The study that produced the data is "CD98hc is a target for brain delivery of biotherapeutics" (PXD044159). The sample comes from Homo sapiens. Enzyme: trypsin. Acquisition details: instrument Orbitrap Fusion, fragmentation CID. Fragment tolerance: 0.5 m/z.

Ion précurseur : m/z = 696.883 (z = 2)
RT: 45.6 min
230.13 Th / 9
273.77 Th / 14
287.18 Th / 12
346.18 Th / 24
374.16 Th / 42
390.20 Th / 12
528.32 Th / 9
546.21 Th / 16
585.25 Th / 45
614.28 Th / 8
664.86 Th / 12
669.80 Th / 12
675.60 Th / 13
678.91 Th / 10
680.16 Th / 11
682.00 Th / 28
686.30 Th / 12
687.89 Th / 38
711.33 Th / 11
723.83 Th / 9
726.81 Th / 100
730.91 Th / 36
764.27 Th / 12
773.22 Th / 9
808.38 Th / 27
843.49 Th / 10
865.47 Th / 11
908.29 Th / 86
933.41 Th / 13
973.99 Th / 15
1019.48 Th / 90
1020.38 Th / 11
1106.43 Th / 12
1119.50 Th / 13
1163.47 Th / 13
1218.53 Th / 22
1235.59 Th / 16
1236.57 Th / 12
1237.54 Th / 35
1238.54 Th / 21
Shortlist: {"(tmt)-GSPGGPPPGWVR": "very high"}
Modified residues: a TMT 6/10/11-plex tag on the N-terminus
Explained intensity: 43%
Bond coverage: 9 of 11
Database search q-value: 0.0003
From protein: Nitric oxide synthase 3 (NOS3, P29474)
Position in protein: 835-846
Fragment assignments:
  287.18 b1
  346.18 a2
  374.16 b2
  528.32 b4
  585.25 b5
  614.28 y5
  687.89 precursor-H2O²⁺
  711.33 y6
  808.38 y7
  865.47 y8
  933.41 b9
  1019.48 y10
  1020.38 y10+i
  1106.43 y11
  1119.50 b10
  1218.53 b11